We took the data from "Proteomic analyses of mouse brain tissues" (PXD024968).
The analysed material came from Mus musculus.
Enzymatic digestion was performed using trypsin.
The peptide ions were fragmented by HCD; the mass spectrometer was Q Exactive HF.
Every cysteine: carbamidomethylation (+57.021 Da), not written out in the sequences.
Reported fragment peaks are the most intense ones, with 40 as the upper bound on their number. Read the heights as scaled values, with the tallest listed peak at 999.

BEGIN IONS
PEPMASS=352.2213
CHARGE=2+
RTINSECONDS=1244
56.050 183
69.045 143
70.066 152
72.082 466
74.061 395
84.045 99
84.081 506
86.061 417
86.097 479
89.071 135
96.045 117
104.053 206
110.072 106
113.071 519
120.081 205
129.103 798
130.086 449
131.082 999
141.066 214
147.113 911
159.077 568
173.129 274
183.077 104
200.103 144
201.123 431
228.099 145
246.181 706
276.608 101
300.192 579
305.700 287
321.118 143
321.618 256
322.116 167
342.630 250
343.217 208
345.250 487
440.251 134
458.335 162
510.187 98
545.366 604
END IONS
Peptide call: GTSLVVK
Est. probability: 0.99
Calculated monoisotopic mass: 702.4276 Da | Precursor mass error: +0.6 ppm | Explained intensity: 71% | Cleavages seen: 5 of 6 | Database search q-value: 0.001 | Organism: Mus musculus | Order taken from the database: G1-T2
Peak annotations: 147.113 is y1 +K, 246.181 is y2 +V, 345.250 is y3 +V, 458.335 is y4 +L, 545.366 is y5 +S, 159.077 is b2 +GT, 129.103 is y1-H2O, 130.086 is y1-NH3, 141.066 is b2-H2O, 228.099 is b3-H2O, 440.251 is b5-H2O, 131.082 is a2, 343.217 is parent-H2O++, 173.129 is internal SL-CO, 201.123 is internal SL, 300.192 is internal SLV, 72.082 is imm. V, 74.061 is imm. T, 84.081 is imm. K-NH3, 86.097 is imm. L/I